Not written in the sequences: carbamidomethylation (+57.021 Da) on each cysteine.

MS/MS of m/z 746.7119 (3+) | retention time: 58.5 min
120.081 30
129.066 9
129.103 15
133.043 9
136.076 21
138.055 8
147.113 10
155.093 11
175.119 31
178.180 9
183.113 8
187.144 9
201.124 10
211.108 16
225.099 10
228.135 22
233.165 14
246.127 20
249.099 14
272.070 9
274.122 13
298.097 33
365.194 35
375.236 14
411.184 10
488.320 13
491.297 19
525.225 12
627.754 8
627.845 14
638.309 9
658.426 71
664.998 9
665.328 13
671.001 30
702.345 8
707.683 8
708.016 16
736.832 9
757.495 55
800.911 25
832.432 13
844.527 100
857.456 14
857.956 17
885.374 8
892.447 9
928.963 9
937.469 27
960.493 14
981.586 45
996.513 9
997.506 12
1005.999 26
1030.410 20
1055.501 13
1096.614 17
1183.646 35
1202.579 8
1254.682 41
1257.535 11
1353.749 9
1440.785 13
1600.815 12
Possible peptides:
1. VQHCICSVASDHSVGLLSLR | 99%
Chemical formula: C93H156N30O30S2; Theoretical neutral mass: 2237.1045 Da; Precursor error: +4.2 ppm; Explained intensity: 72%; Neutral mass: 2237.114 Da; Residues the ladder does not order: V1-Q2, G15-L16, S18-L19
Explained peaks: {"133.043": "imm C(cam)", "175.119": "y1", "183.113": "internal-LS-18", "201.124": "internal-LS", "211.108": "b2-17", "225.099": "internal-HS", "228.135": "b2", "246.127": "internal-CI-28", "274.122": "internal-CI", "298.097": "internal-HC", "365.194": "b3", "375.236": "y3", "411.184": "internal-HCI", "488.320": "y4", "491.297": "y9^2", "525.225": "b4", "627.845": "y12^2", "638.309": "b5", "658.426": "y6", "671.001": "y18^3", "757.495": "y7", "800.911": "y15^2", "844.527": "y8", "857.456": "y16^2", "857.956": "y16^2 iso1", "885.374": "b7", "928.963": "y17-17^2", "937.469": "y17^2", "981.586": "y9", "1005.999": "y18^2", "1096.614": "y10", "1183.646": "y11", "1254.682": "y12", "1257.535": "b11", "1353.749": "y13", "1440.785": "y14", "1600.815": "y15"}

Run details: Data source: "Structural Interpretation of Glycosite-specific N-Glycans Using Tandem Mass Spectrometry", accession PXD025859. Sample conditions: organism: Mus musculus; material: brain; treatment: hexosaminidase. Proteolytic enzyme: trypsin. Spectra were recorded on Orbitrap Fusion Lumos using HCD fragmentation.